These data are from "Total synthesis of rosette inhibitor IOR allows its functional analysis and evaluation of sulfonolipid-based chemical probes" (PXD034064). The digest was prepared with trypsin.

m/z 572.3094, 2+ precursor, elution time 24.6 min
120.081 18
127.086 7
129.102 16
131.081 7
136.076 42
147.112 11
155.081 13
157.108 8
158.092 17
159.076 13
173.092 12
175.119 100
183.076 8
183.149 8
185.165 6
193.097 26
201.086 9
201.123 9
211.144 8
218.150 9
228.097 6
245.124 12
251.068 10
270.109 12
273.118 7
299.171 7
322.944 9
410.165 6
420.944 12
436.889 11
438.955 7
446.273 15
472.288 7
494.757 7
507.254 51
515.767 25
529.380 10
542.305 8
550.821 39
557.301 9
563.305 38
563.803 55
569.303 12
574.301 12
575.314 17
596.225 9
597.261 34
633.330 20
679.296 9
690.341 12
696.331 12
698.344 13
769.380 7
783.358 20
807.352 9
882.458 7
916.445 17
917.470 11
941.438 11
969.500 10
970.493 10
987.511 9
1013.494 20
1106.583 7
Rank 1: IPSRDELASR (prob. 99%)
Modifications: none
Mass error: -0.1 ppm
Cleavages seen: 6 of 9
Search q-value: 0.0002
Source protein: Eukaryotic translation initiation factor 3 subunit B (PTSG_00926, F2TXW4)
Location: 329-338
Taxon: Salpingoeca rosetta
Measured neutral mass: 1142.604 Da
Order not shown by the fragments: S3-R4, L7-S9
Fragment matches:
175.119 y1
446.273 y4
575.314 y5
690.341 y6
515.767 y9²⁺
211.144 b2
569.303 b5
698.344 b6
969.500 b9
157.108 y1-H2O
158.092 y1-NH3
245.124 y2-NH3
557.301 y5-H2O
916.445 y8-NH3
1013.494 y9-NH3
507.254 y9-NH3²⁺
183.149 a2
563.305 parent-H2O²⁺
131.081 internal AS-CO
159.076 internal AS